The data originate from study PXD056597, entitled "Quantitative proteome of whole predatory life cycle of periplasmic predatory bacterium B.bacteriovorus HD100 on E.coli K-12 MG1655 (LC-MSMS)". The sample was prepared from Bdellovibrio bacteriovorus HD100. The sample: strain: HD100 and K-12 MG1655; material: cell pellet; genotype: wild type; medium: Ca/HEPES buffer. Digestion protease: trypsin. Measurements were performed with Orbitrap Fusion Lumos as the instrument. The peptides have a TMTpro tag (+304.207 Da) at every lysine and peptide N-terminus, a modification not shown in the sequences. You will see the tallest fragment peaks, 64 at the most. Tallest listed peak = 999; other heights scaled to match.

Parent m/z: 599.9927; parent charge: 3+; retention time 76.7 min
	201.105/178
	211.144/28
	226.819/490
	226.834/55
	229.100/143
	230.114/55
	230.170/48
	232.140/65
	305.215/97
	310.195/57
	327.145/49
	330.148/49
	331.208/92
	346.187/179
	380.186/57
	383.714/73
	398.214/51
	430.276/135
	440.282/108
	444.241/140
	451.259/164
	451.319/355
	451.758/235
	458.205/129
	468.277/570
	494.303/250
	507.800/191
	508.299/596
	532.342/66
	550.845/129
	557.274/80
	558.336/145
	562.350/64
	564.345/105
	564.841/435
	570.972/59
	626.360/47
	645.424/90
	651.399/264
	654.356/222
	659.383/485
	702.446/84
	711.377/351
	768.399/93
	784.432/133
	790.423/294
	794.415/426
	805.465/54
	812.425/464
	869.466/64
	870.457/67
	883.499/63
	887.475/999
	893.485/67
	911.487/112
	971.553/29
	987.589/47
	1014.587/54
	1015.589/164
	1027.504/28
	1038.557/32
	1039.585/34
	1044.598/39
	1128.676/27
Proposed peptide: YWGTVPMTQVVGR
Estimated confidence: almost certain
Competing matches: -
Modifications: only the fixed ones
Mass error: -0.3 ppm
Matched intensity: 54%
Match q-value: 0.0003
Source protein: Signal peptidase I (B9G79_14245, A0A1Z3NB38)
Position in protein: 180-192
Precursor neutral mass: 1796.956 Da
Residues the ladder does not order: G12-R13
Assignments:
internal-PM-CO	201.105
internal-PM	229.100
internal-TQ	230.114
y2	232.140
intact tag	305.215
internal-PMT	330.148
y3	331.208
y4	430.276
a1	440.282
y8^2	444.241
internal-PMTQ	458.205
b1	468.277
internal-PMTQV	557.274
y5	558.336
a2	626.360
b2	654.356
y6	659.383
b3	711.377
a4	784.432
y7	790.423
b4-H2O	794.415
b4	812.425
y8-H2O	869.466
a5	883.499
y8	887.475
b5-H2O	893.485
b5	911.487